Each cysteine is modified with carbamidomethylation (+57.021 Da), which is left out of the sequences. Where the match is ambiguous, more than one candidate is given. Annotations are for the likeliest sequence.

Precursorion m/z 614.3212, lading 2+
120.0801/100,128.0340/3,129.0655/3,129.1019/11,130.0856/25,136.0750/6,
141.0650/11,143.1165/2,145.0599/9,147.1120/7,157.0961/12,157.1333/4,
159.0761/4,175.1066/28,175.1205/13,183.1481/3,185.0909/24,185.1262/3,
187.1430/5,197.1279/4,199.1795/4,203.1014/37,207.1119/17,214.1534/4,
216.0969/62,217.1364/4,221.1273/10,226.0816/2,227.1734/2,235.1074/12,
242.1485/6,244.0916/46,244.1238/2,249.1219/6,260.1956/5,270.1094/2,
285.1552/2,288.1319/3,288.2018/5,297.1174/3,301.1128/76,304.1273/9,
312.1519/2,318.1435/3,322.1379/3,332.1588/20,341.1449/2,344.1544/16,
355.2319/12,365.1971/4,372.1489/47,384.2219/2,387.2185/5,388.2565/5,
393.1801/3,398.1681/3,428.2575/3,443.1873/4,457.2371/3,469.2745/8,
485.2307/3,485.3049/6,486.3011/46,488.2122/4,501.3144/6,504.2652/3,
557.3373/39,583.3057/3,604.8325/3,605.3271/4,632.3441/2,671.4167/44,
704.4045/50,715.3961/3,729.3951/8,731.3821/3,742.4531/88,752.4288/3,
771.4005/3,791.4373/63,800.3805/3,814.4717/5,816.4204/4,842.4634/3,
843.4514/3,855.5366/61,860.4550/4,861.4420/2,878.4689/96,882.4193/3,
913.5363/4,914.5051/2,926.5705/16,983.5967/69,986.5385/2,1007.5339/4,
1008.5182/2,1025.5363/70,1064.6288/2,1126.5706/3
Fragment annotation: 175.12: y1 | 486.30: y4 | 557.34: y5 | 704.40: y6 | 791.44: y7 | 878.47: y8 | 1025.54: y9 | 203.10: b2 | 469.27: y4-17 | 387.22: y7-18(2+) | 860.46: y8-18 | 861.44: y8-17 | 1007.53: y9-18 | 1008.52: y9-17 | 504.27: y9-18(2+) | 185.09: b2-18 | 332.16: b3-18 | 175.11: a2 | 207.11: internal-FS-28 | 221.13: internal-TF-28 | 235.11: internal-FS | 249.12: internal-TF | 304.13: internal-FSS-18 | 322.14: internal-FSS | 120.08: imm. F
Candidate sequences: {"TTFSSFAPLTR": "secure, 99%"}
Modifications: none; Monoisotopic mass: 1226.6295 Da; Share of listed intensity explained: 45%; From protein: Eukaryotic elongation factor 2 kinase (efk-1, O01991); Species: Caenorhabditis elegans; Measured neutral mass: 1226.628 Da; Order not shown by the fragments: P8-T10

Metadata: The sample analysed here came from Caenorhabditis elegans. Conditions of this sample: material: embryos; treatment: heat stress (26 °C); extract: GFP-Trap immunoprecipitation. Cleavage enzyme: trypsin. How were the spectra acquired? On Orbitrap Exploris 480, using HCD.